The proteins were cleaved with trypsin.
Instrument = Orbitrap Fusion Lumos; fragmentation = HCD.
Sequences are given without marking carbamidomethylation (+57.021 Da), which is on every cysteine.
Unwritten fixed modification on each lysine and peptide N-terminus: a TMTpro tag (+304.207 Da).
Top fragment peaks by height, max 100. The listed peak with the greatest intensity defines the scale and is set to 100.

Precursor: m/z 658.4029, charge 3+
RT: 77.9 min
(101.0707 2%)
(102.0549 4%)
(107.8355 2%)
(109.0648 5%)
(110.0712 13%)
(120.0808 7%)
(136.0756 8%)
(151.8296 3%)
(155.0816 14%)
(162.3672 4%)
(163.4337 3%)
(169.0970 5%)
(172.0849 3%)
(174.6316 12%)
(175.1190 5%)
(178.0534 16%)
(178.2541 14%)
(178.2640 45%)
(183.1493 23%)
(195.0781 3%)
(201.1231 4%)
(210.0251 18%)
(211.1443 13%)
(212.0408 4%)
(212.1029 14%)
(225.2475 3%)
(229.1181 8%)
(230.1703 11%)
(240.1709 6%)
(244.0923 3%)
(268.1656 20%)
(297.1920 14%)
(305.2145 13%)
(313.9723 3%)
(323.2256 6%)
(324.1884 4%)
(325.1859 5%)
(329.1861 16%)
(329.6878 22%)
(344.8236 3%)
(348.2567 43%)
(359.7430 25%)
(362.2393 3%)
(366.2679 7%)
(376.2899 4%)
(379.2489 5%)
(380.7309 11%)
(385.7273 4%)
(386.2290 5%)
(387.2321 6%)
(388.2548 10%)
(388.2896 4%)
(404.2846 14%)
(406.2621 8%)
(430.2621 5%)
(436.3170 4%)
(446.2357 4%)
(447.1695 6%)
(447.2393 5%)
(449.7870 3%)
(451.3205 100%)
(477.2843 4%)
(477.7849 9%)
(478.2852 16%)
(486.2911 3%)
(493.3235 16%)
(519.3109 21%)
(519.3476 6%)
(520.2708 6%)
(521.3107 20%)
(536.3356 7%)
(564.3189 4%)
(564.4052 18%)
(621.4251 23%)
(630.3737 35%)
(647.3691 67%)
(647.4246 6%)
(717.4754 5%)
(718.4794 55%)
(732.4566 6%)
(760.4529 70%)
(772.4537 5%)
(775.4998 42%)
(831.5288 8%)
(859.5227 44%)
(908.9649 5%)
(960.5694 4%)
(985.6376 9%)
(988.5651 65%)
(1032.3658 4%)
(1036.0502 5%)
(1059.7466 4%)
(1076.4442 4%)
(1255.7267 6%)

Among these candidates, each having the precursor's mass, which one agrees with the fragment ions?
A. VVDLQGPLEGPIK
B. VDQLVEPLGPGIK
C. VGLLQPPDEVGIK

B, VDQLVEPLGPGIK. The counts of b and y ions that match are 7 for A, 16 for B and 4 for C.

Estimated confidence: 99%
Assignments: 451.3205 -> y1, 760.4529 -> b4, 647.3691 -> b3, 988.5651 -> b6, 718.4794 -> y4, 859.5227 -> b5, 775.4998 -> y5, 359.7430 -> y4^2+, 183.1493 -> int PL-CO, 621.4251 -> y3, 519.3109 -> b2, 268.1656 -> int PLG, 564.4052 -> y2, 493.3235 -> y7^2+, 212.1029 -> int GPG, 404.2846 -> b1, 155.0816 -> int GP, 211.1443 -> int PL, 305.2145 -> cleaved tag, 388.2548 -> y5^2+, 985.6376 -> y7, 229.1181 -> int VE, 831.5288 -> a5, 1255.7267 -> b9, 732.4566 -> a4, 325.1859 -> int LGPG, 960.5694 -> a6, 201.1231 -> int VE-CO, 376.2899 -> a1, 102.0549 -> imm(E), 244.0923 -> int DQ, 101.0707 -> imm(Q)